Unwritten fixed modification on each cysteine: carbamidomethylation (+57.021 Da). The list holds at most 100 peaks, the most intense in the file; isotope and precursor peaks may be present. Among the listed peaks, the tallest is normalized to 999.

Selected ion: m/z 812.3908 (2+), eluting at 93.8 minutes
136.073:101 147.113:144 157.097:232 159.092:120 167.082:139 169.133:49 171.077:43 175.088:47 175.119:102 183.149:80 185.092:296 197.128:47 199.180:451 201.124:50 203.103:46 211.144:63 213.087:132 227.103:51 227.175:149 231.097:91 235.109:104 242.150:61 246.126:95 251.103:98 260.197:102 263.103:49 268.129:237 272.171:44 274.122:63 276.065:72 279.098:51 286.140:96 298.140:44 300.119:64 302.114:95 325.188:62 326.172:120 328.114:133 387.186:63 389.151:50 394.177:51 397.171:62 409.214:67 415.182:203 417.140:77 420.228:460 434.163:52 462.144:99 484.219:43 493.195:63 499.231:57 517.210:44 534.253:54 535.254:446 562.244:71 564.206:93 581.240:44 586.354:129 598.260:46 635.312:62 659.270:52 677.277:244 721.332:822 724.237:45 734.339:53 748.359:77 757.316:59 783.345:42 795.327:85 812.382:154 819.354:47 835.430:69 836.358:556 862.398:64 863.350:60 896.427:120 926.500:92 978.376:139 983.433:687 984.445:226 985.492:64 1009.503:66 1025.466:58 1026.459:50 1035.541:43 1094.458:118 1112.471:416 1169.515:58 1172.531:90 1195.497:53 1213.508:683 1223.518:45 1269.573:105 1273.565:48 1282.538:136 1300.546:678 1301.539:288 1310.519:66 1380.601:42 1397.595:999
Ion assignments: y1 = 147.113; y2 = 260.197; y3 = 420.228; y4 = 535.254; y5 = 721.332; y6 = 836.358; y7 = 983.433; y8 = 1112.471; y9 = 1213.508; y10 = 1300.546; y11 = 1397.595; b2 = 227.175; y8-H2O = 1094.458; y9-H2O = 1195.497; y9-H2O 2+ = 598.260; y10-H2O = 1282.538; a2 = 199.180; int. PS-CO = 157.097; int. PS-H2O = 167.082; int. LP-CO = 183.149; int. PS = 185.092; int. TE-CO = 203.103; int. LP = 211.144; int. TE-H2O = 213.087; int. TE = 231.097; int. FD-CO = 235.109; int. CL-CO = 246.126; int. FD = 263.103; int. PST-H2O = 268.129; int. CL = 274.122; int. DC = 276.065; int. PST = 286.140; int. DW = 302.114; int. DCL = 389.151; int. PSTE = 415.182; int. DWD = 417.140; int. WDC = 462.144; int. TEFD = 493.195; int. FDWD = 564.206; int. PSTEFD = 677.277; Imm-W = 159.092; y7 M+1 = 984.445; y10 M+1 = 1301.539
Best hit: ILPSTEFDWDCLK
Certainty: confident
Could also be: none
Modifications: only the fixed ones | Calculated monoisotopic mass: 1622.7650 Da | Mass error: +1.2 ppm | Share of listed intensity explained: 73% | Bond coverage: 11 of 12 | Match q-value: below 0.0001 | From protein: Kinesin motor domain-containing protein (g.34699, A0A1B6G7M4)

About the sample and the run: Sample details: organism: Cuerna striata; material: spermatostyles (pooled from several males); extract: SDS-PAGE gel slice, in-gel tryptic digest; fraction: gel slice 2. Proteolysis: trypsin. Acquired on Orbitrap Fusion Lumos.